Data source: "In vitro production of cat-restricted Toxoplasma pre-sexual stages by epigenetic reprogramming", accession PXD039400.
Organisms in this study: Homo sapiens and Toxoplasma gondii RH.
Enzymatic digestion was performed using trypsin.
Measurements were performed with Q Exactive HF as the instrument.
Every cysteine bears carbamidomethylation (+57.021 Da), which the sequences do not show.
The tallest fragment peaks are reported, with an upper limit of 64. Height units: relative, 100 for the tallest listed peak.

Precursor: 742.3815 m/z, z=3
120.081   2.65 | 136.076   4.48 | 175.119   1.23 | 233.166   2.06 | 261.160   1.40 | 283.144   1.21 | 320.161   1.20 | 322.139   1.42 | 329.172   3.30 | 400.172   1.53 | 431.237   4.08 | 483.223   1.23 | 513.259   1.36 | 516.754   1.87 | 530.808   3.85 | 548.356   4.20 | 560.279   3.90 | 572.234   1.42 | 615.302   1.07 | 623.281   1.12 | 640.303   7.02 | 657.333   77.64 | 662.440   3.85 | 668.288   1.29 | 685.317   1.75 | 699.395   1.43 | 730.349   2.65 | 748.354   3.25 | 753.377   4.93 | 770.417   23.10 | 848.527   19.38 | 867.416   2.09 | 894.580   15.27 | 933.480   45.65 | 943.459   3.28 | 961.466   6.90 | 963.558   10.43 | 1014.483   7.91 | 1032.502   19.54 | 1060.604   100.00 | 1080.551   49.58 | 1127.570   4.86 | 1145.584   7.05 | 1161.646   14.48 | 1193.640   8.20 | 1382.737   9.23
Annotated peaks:
| m/z | ion |
|---|---|
| 175.12 | y1 |
| 431.24 | y3 |
| 560.28 | y4 |
| 657.33 | y5 |
| 329.17 | y5(2+) |
| 770.42 | y6 |
| 933.48 | y7 |
| 1080.55 | y8 |
| 1193.64 | y9 |
| 261.16 | b2 |
| 748.35 | b7 |
| 961.47 | b9 |
| 1032.50 | b10 |
| 1145.58 | b11 |
| 640.30 | y5-17 |
| 320.16 | y5-18(2+) |
| 730.35 | b7-18 |
| 943.46 | b9-18 |
| 1014.48 | b10-18 |
| 1127.57 | b11-18 |
| 233.17 | a2 |
| 483.22 | internal PEQQ |
| 120.08 | Imm-F |
| 136.08 | Imm-Y |
Proposed sequence: LFSLGDDVNALFYLPEQQR (0.99)
Calculated mass: 2224.1164 Da; Explained intensity: 59%; Observed mass: 2224.123 Da